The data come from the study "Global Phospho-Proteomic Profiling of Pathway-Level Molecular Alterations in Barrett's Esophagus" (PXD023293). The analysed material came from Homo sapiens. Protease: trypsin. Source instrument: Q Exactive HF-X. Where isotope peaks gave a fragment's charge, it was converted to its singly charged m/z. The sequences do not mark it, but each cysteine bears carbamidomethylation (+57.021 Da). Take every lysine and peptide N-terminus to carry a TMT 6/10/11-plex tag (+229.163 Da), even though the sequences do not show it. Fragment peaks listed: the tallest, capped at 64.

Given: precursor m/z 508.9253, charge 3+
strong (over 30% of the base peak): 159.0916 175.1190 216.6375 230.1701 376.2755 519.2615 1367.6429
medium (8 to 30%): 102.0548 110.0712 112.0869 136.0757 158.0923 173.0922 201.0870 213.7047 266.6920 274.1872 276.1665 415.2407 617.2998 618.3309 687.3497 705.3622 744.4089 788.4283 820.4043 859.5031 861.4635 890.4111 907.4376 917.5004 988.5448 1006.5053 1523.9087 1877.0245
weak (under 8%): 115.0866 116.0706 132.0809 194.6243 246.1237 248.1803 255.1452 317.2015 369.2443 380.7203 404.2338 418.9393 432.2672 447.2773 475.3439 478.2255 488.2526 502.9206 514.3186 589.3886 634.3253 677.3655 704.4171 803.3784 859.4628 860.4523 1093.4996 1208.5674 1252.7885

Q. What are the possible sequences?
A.
1. SSDVSWSDTRR (confidence 99%)

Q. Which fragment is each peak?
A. 519.2615: b3; 175.1190: y1; 159.0916: imm. W; 230.1701: whole tag; 216.6375: y3^2+; 618.3309: b4; 705.3622: b5; 1006.5053: y8; 617.2998: y5-NH3; 112.0869: imm. R-NH3; 415.2407: y3-NH3; 820.4043: y6; 890.4111: y7-NH3; 158.0923: y1-NH3; 907.4376: y7; 687.3497: b5-H2O; 803.3784: y6-NH3; 432.2672: y3; 1093.4996: b8; 634.3253: y5; 502.9206: prec-H2O^3+; 404.2338: b2; 317.2015: b1; 1208.5674: y10; 677.3655: a5